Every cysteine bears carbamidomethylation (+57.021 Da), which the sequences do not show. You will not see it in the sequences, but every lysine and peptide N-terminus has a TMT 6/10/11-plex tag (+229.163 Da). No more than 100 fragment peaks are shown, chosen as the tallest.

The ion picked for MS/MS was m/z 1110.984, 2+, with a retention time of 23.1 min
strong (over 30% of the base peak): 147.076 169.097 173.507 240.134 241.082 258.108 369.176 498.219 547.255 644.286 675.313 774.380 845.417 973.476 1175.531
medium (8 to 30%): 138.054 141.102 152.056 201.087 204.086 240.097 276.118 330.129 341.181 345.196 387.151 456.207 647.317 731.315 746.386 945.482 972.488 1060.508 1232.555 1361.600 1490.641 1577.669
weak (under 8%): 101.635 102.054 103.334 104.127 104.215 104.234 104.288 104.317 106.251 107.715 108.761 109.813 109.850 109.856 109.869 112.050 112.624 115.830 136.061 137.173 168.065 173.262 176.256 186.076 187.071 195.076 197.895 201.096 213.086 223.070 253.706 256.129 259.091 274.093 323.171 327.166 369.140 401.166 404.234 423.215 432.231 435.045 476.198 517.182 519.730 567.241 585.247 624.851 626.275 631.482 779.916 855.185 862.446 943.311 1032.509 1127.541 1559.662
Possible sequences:
  DSDQVAQSDGEESPAAEEQ [high, 99%]
Elemental formula: C85[13C]4H138N23[15N]O42
Monoisotopic mass: 2219.9505 Da
Intensity explained: 74%
Cleavages seen: 16 of 18
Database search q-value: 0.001
Peptide ends: one end was not made by the enzyme
Peak assignments:
774.38 → b5
644.29 → y6
675.31 → b4
845.42 → b6
973.48 → b7
547.26 → b3
258.11 → y2-H2O
147.08 → y1
1175.53 → b9
240.13 → int. PAA
369.18 → int. PAAE
498.22 → int. PAAEE
169.10 → int. PA
746.39 → a5
201.09 → int. AE
1060.51 → b8
1361.60 → b11
945.48 → a7
1577.67 → b13
330.13 → int. AEE
731.32 → y7
276.12 → y2
1232.56 → b10
345.20 → b1
1490.64 → b12
387.15 → y3-H2O
647.32 → a4
141.10 → int. PA-CO
626.28 → y6-H2O
259.09 → y2-NH3
256.13 → int. SPA
476.20 → y4
1032.51 → a8
327.17 → int. SPAA
1559.66 → b13-H2O
432.23 → b2
404.23 → a2
187.07 → int. GE
401.17 → int. AAEE
102.05 → immonium E

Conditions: The specimen is from Homo sapiens. Phosphoproteomic comparison of non-functioning pituitary neuroendocrine tumours grouped as non-invasive/non-recurrent, invasive and recurrent, aiming to find phosphorylation markers of recurrence after surgery. Tumour lysates were pooled per subgroup, TMT 4-plex labelled, combined, fractionated into 12 fractions and each fraction run in duplicate. Conditions of this sample: material: pituitary tumour tissue; clinical group: non-functioning pituitary tumour; extract: TiO2 phosphopeptide enrichment; tmt channels: non-invasive/non-recurrent (126), invasive (127, 129), recurrent (130); fraction: bRPLC fraction 5. Peptides were produced with trypsin as the protease. These are HCD spectra acquired on LTQ Orbitrap.